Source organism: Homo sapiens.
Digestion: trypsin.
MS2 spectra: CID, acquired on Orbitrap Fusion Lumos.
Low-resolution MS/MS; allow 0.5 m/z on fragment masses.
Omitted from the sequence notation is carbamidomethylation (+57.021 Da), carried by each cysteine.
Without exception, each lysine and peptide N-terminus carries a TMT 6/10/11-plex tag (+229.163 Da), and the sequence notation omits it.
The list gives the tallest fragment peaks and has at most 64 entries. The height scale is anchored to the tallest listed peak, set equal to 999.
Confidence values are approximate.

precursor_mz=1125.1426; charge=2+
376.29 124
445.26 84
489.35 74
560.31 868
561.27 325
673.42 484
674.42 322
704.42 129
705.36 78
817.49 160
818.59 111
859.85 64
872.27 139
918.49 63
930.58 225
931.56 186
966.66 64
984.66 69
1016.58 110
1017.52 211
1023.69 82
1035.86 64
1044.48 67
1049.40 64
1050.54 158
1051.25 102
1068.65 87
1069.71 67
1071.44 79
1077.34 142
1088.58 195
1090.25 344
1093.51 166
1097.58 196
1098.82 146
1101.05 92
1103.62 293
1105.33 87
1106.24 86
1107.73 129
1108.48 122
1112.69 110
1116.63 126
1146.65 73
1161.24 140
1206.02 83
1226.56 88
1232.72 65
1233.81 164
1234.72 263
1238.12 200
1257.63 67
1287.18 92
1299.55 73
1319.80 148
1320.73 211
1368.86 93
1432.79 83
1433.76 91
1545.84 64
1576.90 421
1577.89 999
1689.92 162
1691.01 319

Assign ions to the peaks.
{"376.29": "y1", "445.26": "b2", "489.35": "y2", "560.31": "b3", "561.27": "b3 isotope", "673.42": "b4", "704.42": "y4", "817.49": "y5", "930.58": "y6", "1016.58": "b7", "1103.62": "b8", "1146.65": "y8", "1233.81": "y9", "1319.80": "b10", "1432.79": "b11", "1433.76": "b11 isotope", "1545.84": "b12", "1576.90": "y12", "1689.92": "y13"}

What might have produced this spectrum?
SQDIPFVSTDIINTLK, confident, 99%

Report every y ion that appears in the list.
y1, y2, y4, y5, y6, y8, y9, y12 and y13.

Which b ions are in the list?
b2, b3, b4, b7, b8, b10, b11 and b12.

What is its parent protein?
Cordon-bleu protein-like 1 (COBLL1, Q53SF7), residues 441 to 456.

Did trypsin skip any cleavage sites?
None present.